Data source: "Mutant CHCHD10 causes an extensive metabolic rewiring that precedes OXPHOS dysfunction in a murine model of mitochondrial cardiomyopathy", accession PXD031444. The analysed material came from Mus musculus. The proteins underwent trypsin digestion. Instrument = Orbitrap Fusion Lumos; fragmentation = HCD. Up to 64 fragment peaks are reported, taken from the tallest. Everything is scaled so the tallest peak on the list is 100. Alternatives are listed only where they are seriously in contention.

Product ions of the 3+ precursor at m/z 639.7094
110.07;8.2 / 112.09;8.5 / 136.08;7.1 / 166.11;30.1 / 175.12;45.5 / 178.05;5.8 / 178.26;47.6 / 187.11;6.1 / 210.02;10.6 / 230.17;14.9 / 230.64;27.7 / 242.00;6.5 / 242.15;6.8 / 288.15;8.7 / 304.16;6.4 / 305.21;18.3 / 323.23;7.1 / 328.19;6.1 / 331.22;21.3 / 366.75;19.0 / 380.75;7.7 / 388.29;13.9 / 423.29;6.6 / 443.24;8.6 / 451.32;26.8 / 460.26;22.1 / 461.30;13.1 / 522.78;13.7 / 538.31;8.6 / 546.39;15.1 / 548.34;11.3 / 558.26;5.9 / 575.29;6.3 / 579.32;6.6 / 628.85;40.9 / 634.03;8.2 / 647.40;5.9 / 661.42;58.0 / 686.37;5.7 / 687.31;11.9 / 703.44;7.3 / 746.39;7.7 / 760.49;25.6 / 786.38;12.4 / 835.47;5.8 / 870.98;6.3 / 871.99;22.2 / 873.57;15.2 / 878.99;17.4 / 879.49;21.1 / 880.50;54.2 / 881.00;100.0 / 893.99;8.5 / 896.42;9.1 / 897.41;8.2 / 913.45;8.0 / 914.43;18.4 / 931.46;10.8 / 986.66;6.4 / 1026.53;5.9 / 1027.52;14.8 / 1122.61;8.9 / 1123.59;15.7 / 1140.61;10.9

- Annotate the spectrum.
  661.42 → b3
175.12 → y1
628.85 → y10^2
166.11 → y2^2
230.64 → y3^2
760.49 → b4
460.26 → y3
331.22 → y2
914.43 → y7-NH3
305.21 → cleaved tag
873.57 → b5
546.39 → b2
1027.52 → y8-NH3
522.78 → y8^2
786.38 → y6-NH3
687.31 → y5-NH3
548.34 → internal K[+304.2071]D
1140.61 → y9-NH3
931.46 → y7
288.15 → y4^2
443.24 → y3-NH3
112.09 → immonium R-NH3
634.03 → prec-NH3^3
913.45 → y7-H2O
380.75 → b4^2
242.15 → internal LQ
579.32 → y9^2
986.66 → b6
575.29 → y4
328.19 → internal DVL
1026.53 → y8-H2O
558.26 → y4-NH3
647.40 → internal K[+304.2071]DV
686.37 → y11^2

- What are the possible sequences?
  LK[+304.2071]DVLLQVEDERR
Confidence: 0.99

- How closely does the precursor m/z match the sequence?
  Expected m/z 639.7078; deviation +2.5 ppm.